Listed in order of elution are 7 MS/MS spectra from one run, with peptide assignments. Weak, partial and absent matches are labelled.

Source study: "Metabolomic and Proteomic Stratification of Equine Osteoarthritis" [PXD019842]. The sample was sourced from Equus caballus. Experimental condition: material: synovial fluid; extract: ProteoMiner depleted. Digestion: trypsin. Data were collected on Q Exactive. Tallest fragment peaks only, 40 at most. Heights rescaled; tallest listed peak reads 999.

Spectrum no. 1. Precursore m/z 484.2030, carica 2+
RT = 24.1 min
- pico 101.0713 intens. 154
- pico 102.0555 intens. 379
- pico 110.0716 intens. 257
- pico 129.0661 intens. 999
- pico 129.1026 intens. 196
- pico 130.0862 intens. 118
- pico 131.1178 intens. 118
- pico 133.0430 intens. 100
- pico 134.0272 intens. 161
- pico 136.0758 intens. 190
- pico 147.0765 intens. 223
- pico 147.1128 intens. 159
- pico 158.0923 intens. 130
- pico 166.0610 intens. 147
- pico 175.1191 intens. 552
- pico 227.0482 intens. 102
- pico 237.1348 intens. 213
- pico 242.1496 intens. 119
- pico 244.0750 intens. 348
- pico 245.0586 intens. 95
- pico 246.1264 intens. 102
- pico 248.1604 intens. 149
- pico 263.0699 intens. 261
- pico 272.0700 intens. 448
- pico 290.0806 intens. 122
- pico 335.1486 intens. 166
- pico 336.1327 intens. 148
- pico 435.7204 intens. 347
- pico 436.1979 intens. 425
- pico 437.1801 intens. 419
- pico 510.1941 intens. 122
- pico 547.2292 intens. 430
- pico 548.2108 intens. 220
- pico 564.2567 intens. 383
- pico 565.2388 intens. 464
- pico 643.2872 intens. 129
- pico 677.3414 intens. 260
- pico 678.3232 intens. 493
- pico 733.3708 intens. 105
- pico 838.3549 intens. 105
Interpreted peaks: a(1) at 102.0555, C(cam) immonium at 133.0430, y(1)-NH3 at 158.0923, y(1) at 175.1191, b(2)-H2O at 272.0700, b(2) at 290.0806, y(2) at 335.1486, y(3) at 436.1979, y(4)-H2O at 547.2292, y(4)-NH3 at 548.2108, y(4) at 565.2388, y(5) at 678.3232, y(6) at 838.3549
Candidate peptides:
1) EC[Carbamidomethyl]LQ[Deamidated]TC[Carbamidomethyl]R	high, 90%
Explained intensity: 40% | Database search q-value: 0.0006 | Precursor neutral mass: 966.391 Da | Order not shown by the fragments: none

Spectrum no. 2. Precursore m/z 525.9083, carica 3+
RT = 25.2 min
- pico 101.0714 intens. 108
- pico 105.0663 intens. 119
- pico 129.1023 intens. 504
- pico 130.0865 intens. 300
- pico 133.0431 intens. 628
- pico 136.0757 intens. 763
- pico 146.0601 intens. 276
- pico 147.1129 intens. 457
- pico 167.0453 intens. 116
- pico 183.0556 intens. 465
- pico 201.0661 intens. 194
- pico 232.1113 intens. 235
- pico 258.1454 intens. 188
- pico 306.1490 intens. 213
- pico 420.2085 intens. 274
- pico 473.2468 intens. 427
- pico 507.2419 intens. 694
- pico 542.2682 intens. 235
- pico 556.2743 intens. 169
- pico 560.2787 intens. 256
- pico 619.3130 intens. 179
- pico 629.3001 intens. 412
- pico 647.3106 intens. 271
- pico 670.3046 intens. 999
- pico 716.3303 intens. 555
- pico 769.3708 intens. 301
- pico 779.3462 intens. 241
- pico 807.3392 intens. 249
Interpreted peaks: y(1)-H2O at 129.1023, y(1)-NH3 at 130.0865, C(cam) immonium at 133.0431, Y immonium at 136.0757, y(1) at 147.1129, y(2)-H2O at 258.1454, y(4) at 420.2085, b(4) at 473.2468, y(5) at 507.2419, b(5)-H2O at 542.2682, b(5) at 560.2787, a(6) at 619.3130, b(6)-H2O at 629.3001, b(6) at 647.3106, y(6) at 670.3046, y(7) at 769.3708, a(7) at 779.3462, b(7) at 807.3392
Candidate peptides:
1) [Carbamidomethyl]-RASTSSC[Carbamidomethyl]VYSSGEK	moderate, 70%
Precursor neutral mass: 1574.703 Da

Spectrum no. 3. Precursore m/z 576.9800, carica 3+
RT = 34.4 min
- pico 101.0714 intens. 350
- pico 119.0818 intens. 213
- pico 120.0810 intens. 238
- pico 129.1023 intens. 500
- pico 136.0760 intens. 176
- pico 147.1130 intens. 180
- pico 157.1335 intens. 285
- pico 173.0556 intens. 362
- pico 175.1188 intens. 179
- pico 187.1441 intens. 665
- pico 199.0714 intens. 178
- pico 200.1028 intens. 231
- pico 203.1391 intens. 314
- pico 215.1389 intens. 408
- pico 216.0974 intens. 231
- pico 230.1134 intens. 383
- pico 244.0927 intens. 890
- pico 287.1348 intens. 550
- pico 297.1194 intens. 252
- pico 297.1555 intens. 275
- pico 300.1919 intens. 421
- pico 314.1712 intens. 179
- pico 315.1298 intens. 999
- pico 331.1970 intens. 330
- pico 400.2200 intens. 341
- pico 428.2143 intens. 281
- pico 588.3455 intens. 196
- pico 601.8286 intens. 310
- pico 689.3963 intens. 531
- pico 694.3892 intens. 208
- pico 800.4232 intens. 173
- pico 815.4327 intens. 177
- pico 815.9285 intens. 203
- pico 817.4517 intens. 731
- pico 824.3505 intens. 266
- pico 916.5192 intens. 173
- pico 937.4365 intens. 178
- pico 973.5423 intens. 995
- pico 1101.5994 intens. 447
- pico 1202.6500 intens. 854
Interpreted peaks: Q immonium at 101.0714, y(1)-H2O at 129.1023, y(1) at 147.1130, int GAA at 200.1028, int N[Deamidated]GA at 244.0927, int TQG at 287.1348, y(3)-NH3 at 314.1712, int N[Deamidated]GAA at 315.1298, y(3) at 331.1970, y(7)-H2O 2+ at 400.2200, y(5) at 588.3455, y(11) 2+ at 601.8286, y(6) at 689.3963, y(7)-NH3 at 800.4232, y(16) 2+ at 815.4327, y(16) 2+ iso1 at 815.9285, y(7) at 817.4517, y(8) at 916.5192, y(9) at 973.5423, y(10) at 1101.5994, y(11) at 1202.6500
Candidate peptides:
1) VN[Deamidated]GAAITQGVQTTRPSK	low, 40%
Precursor neutral mass: 1727.918 Da

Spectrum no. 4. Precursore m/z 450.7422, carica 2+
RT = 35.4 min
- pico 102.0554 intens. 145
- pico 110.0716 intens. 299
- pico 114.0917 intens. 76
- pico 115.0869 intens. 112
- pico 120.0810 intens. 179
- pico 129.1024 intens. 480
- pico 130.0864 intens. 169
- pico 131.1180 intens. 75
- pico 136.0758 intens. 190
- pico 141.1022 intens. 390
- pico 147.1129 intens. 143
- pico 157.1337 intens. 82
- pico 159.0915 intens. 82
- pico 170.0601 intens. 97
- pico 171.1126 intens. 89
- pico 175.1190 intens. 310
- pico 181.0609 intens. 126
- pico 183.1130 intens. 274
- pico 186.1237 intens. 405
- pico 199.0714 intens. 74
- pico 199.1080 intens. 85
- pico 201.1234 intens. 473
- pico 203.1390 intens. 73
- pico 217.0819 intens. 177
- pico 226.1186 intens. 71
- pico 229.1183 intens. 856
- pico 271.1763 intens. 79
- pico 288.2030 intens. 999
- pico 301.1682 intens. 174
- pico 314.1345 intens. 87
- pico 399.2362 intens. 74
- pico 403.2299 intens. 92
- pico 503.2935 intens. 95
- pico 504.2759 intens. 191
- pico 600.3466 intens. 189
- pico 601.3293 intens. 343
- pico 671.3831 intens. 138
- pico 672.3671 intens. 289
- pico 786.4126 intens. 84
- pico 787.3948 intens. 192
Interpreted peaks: int PT-CO at 171.1126, y(1) at 175.1190, int TN[Deamidated]-H2O at 199.0714, int PT at 199.1080, a(2) at 201.1234, int TN[Deamidated] at 217.0819, b(2) at 229.1183, y(2)-NH3 at 271.1763, y(2) at 288.2030, y(5) 2+ at 301.1682, int PTN[Deamidated] at 314.1345, y(3) at 403.2299, y(4) at 504.2759, y(5) at 601.3293, y(6) at 672.3671, y(7) at 787.3948
Candidate peptides:
1) LDAPTN[Deamidated]LR	high, 90%
Explained intensity: 53% | Precursor neutral mass: 899.470 Da | Order not shown by the fragments: none

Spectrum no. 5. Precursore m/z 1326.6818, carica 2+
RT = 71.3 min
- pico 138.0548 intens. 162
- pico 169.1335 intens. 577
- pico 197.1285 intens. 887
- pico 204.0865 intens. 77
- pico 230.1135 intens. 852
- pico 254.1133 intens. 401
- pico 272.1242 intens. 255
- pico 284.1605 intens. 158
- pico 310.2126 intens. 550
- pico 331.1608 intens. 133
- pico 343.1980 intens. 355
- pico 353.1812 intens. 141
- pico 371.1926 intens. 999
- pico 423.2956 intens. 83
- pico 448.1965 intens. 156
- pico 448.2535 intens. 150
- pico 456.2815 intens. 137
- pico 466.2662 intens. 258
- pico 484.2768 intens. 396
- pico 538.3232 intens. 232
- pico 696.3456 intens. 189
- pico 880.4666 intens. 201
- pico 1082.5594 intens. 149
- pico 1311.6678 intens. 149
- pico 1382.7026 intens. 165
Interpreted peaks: int PV-CO at 169.1335, int PV at 197.1285, y(2) at 230.1135, b(3)-H2O at 254.1133, b(3) at 272.1242, int SPV at 284.1605, int PVI at 310.2126, y(3) at 331.1608, a(4) at 343.1980, b(4)-H2O at 353.1812, b(4) at 371.1926, int PVII at 423.2956, a(5) at 456.2815, b(5)-H2O at 466.2662, b(5) at 484.2768, int PVIID at 538.3232, int PSNLHF at 696.3456, y(12) at 1311.6678, y(13) at 1382.7026
Candidate peptides:
1) SSPVIIDASTAIDAPSNLHFLATTPN	high, 90%
Explained intensity: 89% | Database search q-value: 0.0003 | Precursor neutral mass: 2651.349 Da | Order not shown by the fragments: S1-P3, I6-D13, P15-T23, P25-N26

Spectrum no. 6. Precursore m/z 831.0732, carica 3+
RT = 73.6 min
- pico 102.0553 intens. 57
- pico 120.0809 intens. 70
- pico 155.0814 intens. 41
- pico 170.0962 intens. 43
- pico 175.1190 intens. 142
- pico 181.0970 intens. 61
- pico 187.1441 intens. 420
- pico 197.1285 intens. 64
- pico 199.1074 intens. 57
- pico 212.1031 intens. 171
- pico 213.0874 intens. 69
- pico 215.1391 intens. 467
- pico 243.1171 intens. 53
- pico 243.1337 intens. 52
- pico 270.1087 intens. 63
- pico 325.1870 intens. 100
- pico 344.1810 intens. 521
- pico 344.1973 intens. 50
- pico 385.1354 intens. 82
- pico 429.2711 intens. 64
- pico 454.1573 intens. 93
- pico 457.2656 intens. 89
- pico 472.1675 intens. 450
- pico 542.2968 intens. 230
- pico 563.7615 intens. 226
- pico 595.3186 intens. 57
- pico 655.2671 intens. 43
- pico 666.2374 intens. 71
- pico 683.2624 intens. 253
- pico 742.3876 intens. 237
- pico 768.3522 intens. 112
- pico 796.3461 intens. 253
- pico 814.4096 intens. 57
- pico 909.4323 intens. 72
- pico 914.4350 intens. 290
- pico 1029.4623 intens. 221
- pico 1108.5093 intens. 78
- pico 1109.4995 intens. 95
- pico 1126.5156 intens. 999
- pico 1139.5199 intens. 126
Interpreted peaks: E immonium at 102.0553, F immonium at 120.0809, int PG at 155.0814, y(1) at 175.1190, a(2) at 187.1441, b(2)-H2O at 197.1285, int DP at 213.0874, b(2) at 215.1391, int LE at 243.1337, int PDG at 270.1087, b(3) at 344.1810, int PDGD at 385.1354, a(4) at 429.2711, b(4) at 457.2656, y(10) 2+ at 563.7615, y(5) at 595.3186, y(6) at 742.3876, b(9)-H2O at 909.4323, y(8) at 914.4350, y(9) at 1029.4623, y(10)-H2O at 1108.5093, y(10) at 1126.5156, b(11) at 1139.5199
Candidate peptides:
1) TLEIPGNSDPN[Deamidated]IIPDGDFSSFVR	moderate, 80%
2) TLEIPGN[Deamidated]SDPNIIPDGDFSSFVR	very low, 5%
Precursor neutral mass: 2490.198 Da

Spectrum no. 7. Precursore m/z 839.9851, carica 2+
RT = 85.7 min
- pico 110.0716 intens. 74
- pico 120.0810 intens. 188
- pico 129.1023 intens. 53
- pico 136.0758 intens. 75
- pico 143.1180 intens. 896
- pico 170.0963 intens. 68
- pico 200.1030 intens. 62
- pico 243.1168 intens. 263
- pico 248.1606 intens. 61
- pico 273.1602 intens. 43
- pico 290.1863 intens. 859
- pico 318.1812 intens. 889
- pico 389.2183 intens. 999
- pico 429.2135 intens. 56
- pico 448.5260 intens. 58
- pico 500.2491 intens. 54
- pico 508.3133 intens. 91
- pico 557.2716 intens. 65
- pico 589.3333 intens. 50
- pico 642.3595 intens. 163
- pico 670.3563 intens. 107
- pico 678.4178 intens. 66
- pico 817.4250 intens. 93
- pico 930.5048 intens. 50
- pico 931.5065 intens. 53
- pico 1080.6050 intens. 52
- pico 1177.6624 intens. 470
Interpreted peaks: F immonium at 120.0810, y(1)-H2O at 129.1023, a(1) at 143.1180, y(2) at 248.1606, a(2) at 290.1863, b(2) at 318.1812, b(3) at 389.2183, int PPSF at 429.2135, int PPSFA at 500.2491, y(4) at 508.3133, int PPSFAG at 557.2716, y(11) 2+ at 589.3333, y(6) at 678.4178, b(8) at 930.5048, b(8) iso1 at 931.5065, y(10) at 1080.6050, y(11) at 1177.6624
Candidate peptides:
1) [Carbamidomethyl]-IFAIPPSFAGIFLTK	moderate, 70%
Precursor neutral mass: 1677.956 Da